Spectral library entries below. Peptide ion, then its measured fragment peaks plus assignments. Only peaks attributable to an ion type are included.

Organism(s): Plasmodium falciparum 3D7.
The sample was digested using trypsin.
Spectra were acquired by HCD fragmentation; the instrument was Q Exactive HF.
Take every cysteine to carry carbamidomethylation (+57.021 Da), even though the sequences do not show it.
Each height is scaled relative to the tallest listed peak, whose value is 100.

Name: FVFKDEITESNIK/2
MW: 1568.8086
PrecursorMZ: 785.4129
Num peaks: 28
120.081 84 imm. F
129.102 100 y1-H2O
130.086 17 y1-NH3
147.112 27 y1
202.082 8 int. SN
215.139 8 int. IT
219.149 77 a2
231.097 6 int. TE
244.128 5 int. KD
247.144 43 b2
260.196 9 y2
276.170 34 int. FK
374.238 8 y3
391.195 7 int. FKD
461.271 19 y4
588.807 13 y10^2
590.316 9 y5
637.341 9 b5
662.339 15 y11^2
691.362 28 y6
766.372 7 b6
804.447 16 y7
879.456 10 b7
933.486 15 y8
1030.489 7 y9-H2O
1048.515 51 y9
1176.612 19 y10
1323.678 20 y11
How sure: high

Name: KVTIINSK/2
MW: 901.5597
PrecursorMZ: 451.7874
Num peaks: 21
72.082 9 imm. V
84.082 100 imm. K-NH3
86.097 40 imm. L/I
87.056 4 imm. N
101.108 8 a1
129.103 99 y1-H2O
130.087 7 y1-NH3
147.113 12 y1
210.161 4 b2-H2O
216.135 4 y2-H2O
228.170 4 b2
234.146 11 y2
328.224 3 int. TII
331.161 7 y3-NH3
348.188 19 y3
443.272 3 prec-NH3^2
444.245 4 y4-NH3
461.272 16 y4
574.354 4 y5
675.405 23 y6
774.478 8 y7
How sure: high